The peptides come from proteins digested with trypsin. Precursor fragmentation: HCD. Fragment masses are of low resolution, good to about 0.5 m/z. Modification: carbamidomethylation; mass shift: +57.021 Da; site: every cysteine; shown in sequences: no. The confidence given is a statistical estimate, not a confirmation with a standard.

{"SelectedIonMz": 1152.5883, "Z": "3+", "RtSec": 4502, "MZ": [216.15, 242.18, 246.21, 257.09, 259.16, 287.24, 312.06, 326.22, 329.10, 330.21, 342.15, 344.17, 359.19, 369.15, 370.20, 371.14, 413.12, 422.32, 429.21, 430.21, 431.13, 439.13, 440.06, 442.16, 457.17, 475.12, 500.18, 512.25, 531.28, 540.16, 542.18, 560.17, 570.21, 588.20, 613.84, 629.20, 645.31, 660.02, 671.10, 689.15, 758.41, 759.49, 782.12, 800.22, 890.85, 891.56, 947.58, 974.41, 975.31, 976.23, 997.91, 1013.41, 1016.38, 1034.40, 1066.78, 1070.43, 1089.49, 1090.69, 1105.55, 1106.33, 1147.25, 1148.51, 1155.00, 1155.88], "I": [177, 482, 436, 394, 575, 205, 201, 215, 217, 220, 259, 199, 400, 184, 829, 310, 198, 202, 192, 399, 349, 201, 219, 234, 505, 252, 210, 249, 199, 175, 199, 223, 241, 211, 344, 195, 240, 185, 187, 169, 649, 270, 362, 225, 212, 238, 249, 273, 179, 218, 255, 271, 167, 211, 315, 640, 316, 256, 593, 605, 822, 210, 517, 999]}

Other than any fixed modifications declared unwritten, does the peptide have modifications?
No modification to report.

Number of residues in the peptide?
Residues: 32.

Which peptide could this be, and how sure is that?
IGAQSMTESEIVANMIAQLIEHDTDLNTALVK, very high

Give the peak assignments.
- 242.18: b3
- 246.21: y2
- 342.15: y3-NH3 or a4
- 359.19: y3
- 370.20: b4
- 429.21: a5
- 430.21: y4
- 439.13: b5-H2O
- 457.17: b5
- 531.28: y5
- 570.21: b6-H2O
- 588.20: b6
- 613.84: y11++
- 645.31: y6
- 689.15: b7
- 758.41: y7
- 759.49: y7 isotope
- 800.22: b8-H2O
- 890.85: y16++
- 947.58: y17++
- 974.41: y9
- 975.31: y9 isotope
- 1016.38: b10-H2O
- 1034.40: b10
- 1070.43: y19++
- 1089.49: y10
- 1105.55: y20++
- 1155.00: y21++